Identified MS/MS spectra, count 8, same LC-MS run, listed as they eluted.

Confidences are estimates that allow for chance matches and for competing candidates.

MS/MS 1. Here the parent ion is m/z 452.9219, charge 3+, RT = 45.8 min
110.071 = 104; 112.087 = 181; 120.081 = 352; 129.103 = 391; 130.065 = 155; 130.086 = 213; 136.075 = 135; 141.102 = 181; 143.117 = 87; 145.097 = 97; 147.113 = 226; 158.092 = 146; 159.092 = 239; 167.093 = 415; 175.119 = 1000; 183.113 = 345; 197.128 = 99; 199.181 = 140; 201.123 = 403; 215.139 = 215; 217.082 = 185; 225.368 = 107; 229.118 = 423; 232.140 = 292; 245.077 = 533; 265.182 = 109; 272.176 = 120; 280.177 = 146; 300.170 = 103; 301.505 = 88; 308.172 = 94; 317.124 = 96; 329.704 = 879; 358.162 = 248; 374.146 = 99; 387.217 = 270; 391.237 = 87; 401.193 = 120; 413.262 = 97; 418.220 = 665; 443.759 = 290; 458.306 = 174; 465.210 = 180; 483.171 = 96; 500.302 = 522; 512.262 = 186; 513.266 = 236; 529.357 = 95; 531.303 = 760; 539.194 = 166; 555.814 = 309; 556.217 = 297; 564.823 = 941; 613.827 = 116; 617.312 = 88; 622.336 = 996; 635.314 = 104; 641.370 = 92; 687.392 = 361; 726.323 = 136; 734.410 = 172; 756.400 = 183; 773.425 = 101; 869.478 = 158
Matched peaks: 112.087 immonium R-NH3; 158.092 y(1)-NH3; 175.119 y(1); 201.123 a(2); 217.082 int DE-CO; 229.118 b(2); 245.077 int DE; 265.182 y(4)++; 329.704 y(5)++; 358.162 b(3); 387.217 y(6)++; 413.262 y(3)-NH3; 443.759 y(7)++; 500.302 y(8)++; 529.357 y(4); 555.814 y(9)-H2O++; 564.823 y(9)++; 613.827 y(10)-NH3++; 622.336 y(10)++; 641.370 y(5)-NH3; 756.400 y(6)-NH3; 773.425 y(6); 869.478 y(7)-NH3
Ranking: {"IDELLDEVVRR": 0.99}
Precursor error: +2.2 ppm; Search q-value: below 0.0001

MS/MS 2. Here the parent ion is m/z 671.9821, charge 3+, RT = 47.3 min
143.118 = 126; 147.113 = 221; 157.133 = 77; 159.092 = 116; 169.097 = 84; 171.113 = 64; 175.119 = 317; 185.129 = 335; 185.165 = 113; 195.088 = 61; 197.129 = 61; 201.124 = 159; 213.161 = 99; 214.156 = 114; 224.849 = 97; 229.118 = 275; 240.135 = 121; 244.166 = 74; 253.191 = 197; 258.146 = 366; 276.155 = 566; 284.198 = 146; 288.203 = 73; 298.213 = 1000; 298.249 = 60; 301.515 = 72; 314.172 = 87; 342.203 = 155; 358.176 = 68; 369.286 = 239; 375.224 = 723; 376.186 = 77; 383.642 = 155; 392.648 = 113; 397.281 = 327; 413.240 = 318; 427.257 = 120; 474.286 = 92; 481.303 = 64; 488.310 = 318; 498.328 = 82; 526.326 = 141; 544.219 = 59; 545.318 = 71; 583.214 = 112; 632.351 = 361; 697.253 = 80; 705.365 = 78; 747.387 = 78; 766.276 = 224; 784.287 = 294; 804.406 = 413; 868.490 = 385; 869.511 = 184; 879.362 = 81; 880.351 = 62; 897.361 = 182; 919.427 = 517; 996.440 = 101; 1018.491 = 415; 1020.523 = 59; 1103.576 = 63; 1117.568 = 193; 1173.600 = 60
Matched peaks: 159.092 immonium W; 175.119 y(1); 195.088 b(2); 288.203 y(2); 314.172 int VVD; 383.642 b(8)-H2O++; 392.648 b(8)++; 427.257 int LVVD; 474.286 y(3); 545.318 y(4); 583.214 b(6); 632.351 y(5); 697.253 b(7); 747.387 y(6); 766.276 b(8)-H2O; 784.287 b(8); 804.406 y(7); 879.362 b(9)-H2O; 880.351 b(9)-NH3; 897.361 b(9); 919.427 y(8); 996.440 b(10); 1018.491 y(9); 1117.568 y(10)
Ranking: {"GHSDDANSLVVDGDSAWLR": 0.99}
Precursor error: +2.8 ppm; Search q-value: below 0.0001

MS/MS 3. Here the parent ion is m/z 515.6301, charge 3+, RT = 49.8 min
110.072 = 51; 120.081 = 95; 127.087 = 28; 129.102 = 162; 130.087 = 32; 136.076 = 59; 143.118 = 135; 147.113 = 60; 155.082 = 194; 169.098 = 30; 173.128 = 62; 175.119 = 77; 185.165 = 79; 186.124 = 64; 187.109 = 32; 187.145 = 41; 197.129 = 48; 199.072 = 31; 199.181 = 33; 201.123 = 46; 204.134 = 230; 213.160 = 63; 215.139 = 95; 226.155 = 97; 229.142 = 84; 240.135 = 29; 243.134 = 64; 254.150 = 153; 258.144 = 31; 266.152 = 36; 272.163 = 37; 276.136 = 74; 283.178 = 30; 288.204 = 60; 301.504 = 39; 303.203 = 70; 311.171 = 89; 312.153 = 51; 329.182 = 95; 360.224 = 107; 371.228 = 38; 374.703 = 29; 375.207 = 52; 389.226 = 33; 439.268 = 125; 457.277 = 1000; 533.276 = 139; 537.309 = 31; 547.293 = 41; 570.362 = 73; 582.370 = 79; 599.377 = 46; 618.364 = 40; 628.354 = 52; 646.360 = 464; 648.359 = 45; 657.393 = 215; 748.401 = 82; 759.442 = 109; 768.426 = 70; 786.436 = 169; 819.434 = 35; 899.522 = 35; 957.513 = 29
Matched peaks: 127.087 int PG-CO; 129.102 y(1)-H2O; 130.087 y(1)-NH3; 147.113 y(1); 155.082 int PG; 173.128 int SL-CO; 186.124 y(2)-H2O; 187.109 y(2)-NH3; 201.123 int SL; 204.134 y(2); 215.139 int LE-CO; 229.142 y(5)++; 240.135 int VSA-H2O; 243.134 int LE; 254.150 int PGV; 258.144 int VSA; 272.163 int SAL; 276.136 b(2); 303.203 y(3); 311.171 int PGVG; 360.224 y(4); 371.228 int VSAL; 375.207 b(3); 457.277 y(5); 533.276 b(5); 570.362 y(6); 618.364 a(6); 628.354 b(6)-H2O; 646.360 b(6); 657.393 y(7); 759.442 b(7); 768.426 y(8)-H2O; 786.436 y(8); 899.522 y(9); 957.513 b(9)-H2O
Ranking: {"M[+15.9949]KVSALLESLPGVGK": 0.99}
Precursor error: +2.7 ppm; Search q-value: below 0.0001

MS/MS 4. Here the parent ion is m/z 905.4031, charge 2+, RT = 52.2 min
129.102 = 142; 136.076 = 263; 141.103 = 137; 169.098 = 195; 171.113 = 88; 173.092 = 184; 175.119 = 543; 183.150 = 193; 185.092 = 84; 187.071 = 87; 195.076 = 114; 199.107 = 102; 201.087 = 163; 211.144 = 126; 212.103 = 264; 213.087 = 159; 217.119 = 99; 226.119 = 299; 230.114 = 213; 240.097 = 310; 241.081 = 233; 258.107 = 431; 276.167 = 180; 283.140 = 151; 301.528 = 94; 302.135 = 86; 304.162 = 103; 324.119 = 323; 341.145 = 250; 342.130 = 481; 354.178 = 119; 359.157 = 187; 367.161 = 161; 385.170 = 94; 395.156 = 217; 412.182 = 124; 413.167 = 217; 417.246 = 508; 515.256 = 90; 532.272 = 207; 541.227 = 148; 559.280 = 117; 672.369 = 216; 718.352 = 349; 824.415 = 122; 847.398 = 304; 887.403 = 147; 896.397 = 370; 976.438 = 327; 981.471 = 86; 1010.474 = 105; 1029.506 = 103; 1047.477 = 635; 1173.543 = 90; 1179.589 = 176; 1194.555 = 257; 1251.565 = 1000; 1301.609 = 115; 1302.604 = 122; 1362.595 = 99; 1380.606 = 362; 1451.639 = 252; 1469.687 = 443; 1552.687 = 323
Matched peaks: 173.092 int TA; 175.119 y(1); 187.071 int EG; 201.087 int AE; 230.114 a(2); 240.097 b(2)-H2O; 241.081 b(2)-NH3; 258.107 b(2); 302.135 int ETA; 304.162 y(2); 341.145 b(3)-H2O; 342.130 b(3)-NH3; 359.157 b(3); 412.182 b(4)-H2O; 413.167 b(4)-NH3; 417.246 y(3); 532.272 y(4); 541.227 b(5)-H2O; 718.352 y(5); 847.398 y(6); 896.397 precursor-H2O++; 976.438 y(7); 1047.477 y(8); 1194.555 y(9); 1251.565 y(10); 1362.595 y(11)-H2O; 1380.606 y(11); 1451.639 y(12); 1552.687 y(13)
Ranking: {"QETAEGFAEEWDLER": 0.99}
Precursor error: +3.5 ppm; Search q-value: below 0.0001

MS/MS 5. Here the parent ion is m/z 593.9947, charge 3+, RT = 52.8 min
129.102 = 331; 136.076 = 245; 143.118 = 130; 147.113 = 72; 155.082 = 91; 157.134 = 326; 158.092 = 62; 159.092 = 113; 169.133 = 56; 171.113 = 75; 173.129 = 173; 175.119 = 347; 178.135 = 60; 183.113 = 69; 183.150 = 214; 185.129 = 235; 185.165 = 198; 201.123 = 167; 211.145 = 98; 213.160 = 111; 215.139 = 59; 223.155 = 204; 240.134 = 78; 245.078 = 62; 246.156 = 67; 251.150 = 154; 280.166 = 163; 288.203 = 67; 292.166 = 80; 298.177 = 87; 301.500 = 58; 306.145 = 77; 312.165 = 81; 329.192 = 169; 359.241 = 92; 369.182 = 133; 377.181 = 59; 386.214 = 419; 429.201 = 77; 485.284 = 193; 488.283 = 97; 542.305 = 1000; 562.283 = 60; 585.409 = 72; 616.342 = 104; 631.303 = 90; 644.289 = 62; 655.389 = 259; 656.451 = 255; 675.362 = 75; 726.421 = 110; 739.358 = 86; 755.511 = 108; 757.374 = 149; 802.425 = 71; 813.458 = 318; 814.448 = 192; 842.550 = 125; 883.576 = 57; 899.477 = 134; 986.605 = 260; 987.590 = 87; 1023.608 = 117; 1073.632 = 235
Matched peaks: 143.118 int IG-CO; 155.082 int GP; 157.134 a(2); 158.092 y(1)-NH3; 171.113 int IG; 173.129 int LS-CO; 175.119 y(1); 183.113 int LS-H2O; 183.150 int PI-CO; 185.129 b(2); 201.123 int LS; 211.145 int PI; 245.078 int ED; 280.166 int PIS-H2O; 298.177 int PIS; 312.165 y(3)-NH3; 329.192 y(3); 386.214 y(4); 429.201 b(4); 485.284 y(5); 542.305 y(6); 655.389 y(7); 726.421 y(8); 739.358 b(8)-H2O; 757.374 b(8); 813.458 y(9)
Ranking: {"ALEDLSGAPISAIGVGPGR": 0.99}
Precursor error: +5.4 ppm; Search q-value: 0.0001
Apparently also in the isolation window: IVVTEMEHHANLVPWQELAR (4+, m/z 593.81): 213.160 b(2); 246.156 y(2); 359.241 y(3); 488.283 y(4); 616.342 y(5); 802.425 y(6); 899.477 y(7)

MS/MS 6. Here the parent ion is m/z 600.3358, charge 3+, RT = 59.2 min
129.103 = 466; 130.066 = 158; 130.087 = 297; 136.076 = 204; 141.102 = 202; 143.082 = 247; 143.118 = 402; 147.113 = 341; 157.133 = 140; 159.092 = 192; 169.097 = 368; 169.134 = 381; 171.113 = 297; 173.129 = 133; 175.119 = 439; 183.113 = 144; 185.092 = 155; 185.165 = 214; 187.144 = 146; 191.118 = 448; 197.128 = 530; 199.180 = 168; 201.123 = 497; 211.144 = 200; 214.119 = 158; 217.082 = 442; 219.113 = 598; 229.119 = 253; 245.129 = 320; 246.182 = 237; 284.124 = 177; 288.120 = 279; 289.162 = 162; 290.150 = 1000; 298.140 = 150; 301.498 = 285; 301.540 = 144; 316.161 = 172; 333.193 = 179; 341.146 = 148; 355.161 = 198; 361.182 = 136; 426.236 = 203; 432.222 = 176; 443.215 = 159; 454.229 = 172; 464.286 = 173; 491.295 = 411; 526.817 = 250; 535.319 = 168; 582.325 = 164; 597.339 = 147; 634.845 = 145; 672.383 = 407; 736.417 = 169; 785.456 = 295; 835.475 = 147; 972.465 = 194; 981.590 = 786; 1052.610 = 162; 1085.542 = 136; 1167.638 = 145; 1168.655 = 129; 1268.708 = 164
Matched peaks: 129.103 y(1)-H2O; 130.087 y(1)-NH3; 143.082 b(2); 147.113 y(1); 246.182 y(2); 284.124 int DAP; 288.120 int TDA; 290.150 b(3); 333.193 a(4); 361.182 b(4); 432.222 b(5); 464.286 y(4); 491.295 y(9)++; 526.817 y(10)++; 535.319 y(5); 634.845 y(12)++; 672.383 y(6); 785.456 y(7); 981.590 y(9); 1052.610 y(10); 1167.638 y(11); 1268.708 y(12)
Ranking: {"AAFAAVTDAPVLHAFAVK": 0.99}
Precursor error: +4.3 ppm; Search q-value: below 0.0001

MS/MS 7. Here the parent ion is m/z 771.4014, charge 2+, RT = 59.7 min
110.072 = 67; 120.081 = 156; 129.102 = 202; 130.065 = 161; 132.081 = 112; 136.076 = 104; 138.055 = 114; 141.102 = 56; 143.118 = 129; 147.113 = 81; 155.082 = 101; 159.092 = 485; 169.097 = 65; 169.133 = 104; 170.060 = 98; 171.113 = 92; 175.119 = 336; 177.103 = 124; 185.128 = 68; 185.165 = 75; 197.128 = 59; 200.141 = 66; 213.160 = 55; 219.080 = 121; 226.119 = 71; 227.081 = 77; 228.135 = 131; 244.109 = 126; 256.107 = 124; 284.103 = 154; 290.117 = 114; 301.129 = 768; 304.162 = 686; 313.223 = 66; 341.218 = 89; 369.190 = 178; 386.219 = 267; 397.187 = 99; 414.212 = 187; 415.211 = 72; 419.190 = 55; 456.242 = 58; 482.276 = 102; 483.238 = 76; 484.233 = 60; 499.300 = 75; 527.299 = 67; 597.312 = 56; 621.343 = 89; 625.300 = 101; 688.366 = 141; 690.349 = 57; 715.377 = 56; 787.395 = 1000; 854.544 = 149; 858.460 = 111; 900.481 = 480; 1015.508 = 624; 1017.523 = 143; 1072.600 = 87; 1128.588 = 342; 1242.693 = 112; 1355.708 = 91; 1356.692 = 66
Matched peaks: 143.118 int GL-CO; 159.092 immonium W; 171.113 int GL; 175.119 y(1); 228.135 int GGL; 244.109 b(2); 301.129 b(3); 304.162 y(2); 341.218 int GGLI; 386.219 a(4); 414.212 b(4); 419.190 y(3); 499.300 a(5); 527.299 b(5); 621.343 y(11)++; 690.349 y(6); 787.395 y(7); 900.481 y(8); 1015.508 y(9); 1128.588 y(10); 1355.708 y(13)
Ranking: {"WGGLIDLPTAVDER": 0.99}
Precursor error: -0.2 ppm; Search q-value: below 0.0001

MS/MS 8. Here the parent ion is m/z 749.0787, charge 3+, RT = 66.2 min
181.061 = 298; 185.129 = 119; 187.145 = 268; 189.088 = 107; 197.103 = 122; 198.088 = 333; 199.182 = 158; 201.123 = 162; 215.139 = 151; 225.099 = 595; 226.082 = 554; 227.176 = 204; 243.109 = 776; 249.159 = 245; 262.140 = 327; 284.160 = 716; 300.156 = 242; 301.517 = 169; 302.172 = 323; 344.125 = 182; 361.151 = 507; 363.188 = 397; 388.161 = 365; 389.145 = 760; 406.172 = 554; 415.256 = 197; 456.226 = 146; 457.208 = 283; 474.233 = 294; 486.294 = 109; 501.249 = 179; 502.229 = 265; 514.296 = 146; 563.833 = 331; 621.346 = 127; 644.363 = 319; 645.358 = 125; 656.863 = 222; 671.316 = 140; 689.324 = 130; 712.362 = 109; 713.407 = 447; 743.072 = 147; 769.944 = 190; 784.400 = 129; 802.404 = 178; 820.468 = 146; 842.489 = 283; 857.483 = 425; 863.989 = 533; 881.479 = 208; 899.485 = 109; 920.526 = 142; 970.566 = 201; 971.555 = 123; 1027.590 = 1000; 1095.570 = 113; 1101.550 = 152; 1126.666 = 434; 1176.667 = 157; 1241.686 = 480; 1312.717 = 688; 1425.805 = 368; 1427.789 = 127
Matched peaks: 185.129 int LA; 187.145 int TI-CO; 189.088 int ST; 199.182 int IL-CO; 201.123 int IS; 215.139 int TI; 225.099 b(2)-H2O; 226.082 b(2)-NH3; 227.176 int IL; 243.109 b(2); 262.140 y(2); 284.160 int IST-H2O; 300.156 int LAD; 302.172 int IST; 363.188 y(3); 388.161 b(3)-H2O; 389.145 b(3)-NH3; 406.172 b(3); 415.256 int ISTI; 501.249 b(4)-H2O; 502.229 b(4)-NH3; 514.296 y(10)++; 563.833 y(11)++; 621.346 y(12)++; 644.363 y(6); 656.863 y(13)++; 689.324 b(6)-H2O; 713.407 y(14)++; 743.072 precursor-H2O+++; 769.944 y(15)++; 802.404 b(7)-H2O; 820.468 y(16)++; 857.483 y(8); 863.989 y(17)++; 920.526 y(18)++; 970.566 y(9); 1027.590 y(10); 1101.550 b(10)-H2O; 1126.666 y(11); 1241.686 y(12); 1312.717 y(13); 1425.805 y(14)
Ranking: {"QNYISTILADVGLGRPAITDK": 0.99}
Precursor error: +1.3 ppm; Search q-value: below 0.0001

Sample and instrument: The sample under study is from Streptomyces peucetius subsp. caesius. The proteins were cleaved with trypsin. Acquired on Q Exactive HF with HCD.